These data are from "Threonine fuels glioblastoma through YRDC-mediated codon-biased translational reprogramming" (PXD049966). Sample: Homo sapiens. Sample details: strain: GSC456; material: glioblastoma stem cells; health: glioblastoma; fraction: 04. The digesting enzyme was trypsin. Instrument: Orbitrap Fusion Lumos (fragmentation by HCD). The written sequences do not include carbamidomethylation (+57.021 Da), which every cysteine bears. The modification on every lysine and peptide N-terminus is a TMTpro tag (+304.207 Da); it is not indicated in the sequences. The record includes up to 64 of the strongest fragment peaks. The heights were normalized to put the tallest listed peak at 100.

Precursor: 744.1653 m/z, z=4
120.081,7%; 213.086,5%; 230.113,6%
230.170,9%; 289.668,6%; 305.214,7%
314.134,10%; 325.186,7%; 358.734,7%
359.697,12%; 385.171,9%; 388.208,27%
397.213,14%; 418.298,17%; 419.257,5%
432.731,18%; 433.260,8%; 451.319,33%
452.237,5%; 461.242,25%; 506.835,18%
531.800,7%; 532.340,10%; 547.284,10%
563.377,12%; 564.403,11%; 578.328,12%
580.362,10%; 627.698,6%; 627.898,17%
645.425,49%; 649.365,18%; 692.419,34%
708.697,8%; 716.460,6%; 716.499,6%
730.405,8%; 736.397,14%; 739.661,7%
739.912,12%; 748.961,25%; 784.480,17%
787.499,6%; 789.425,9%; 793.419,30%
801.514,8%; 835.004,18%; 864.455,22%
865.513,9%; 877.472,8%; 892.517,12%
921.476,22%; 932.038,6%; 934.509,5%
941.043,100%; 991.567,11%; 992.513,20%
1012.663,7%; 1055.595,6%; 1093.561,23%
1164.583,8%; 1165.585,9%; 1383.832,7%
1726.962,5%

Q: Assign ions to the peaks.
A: {"451.319": "y1", "580.362": "y2", "1012.663": "y3", "506.835": "y3^2", "563.377": "y4^2", "627.898": "y5^2", "1383.832": "y6", "692.419": "y6^2", "748.961": "y7^2", "784.480": "y8^2", "835.004": "y9^2", "892.517": "y10^2", "941.043": "y11^2", "627.698": "y11^3", "991.567": "y12^2", "1055.595": "y14^2", "418.298": "b1", "578.328": "b2", "649.365": "b3", "736.397": "b4", "793.419": "b5", "864.455": "b6", "921.476": "b7", "992.513": "b8", "1093.561": "b9", "932.038": "y11-18^2", "739.661": "precursor-18^4", "739.912": "precursor-17^4", "213.086": "PD internal", "230.113": "GAT internal", "314.134": "TPD internal", "385.171": "ATPD internal", "305.214": "cleaved tag"}

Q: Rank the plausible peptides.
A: LCASGAGATPDTAIEEIKEK
Estimated confidence: firm, 99%

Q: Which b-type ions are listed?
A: b1, b2, b3, b4, b5, b6, b7, b8 and b9.

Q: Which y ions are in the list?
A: y1, y2, y3, y4, y5, y6, y7, y8, y9, y10, y11, y12 and y14.

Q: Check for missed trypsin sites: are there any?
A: Yes; the enzyme missed 1, after K18.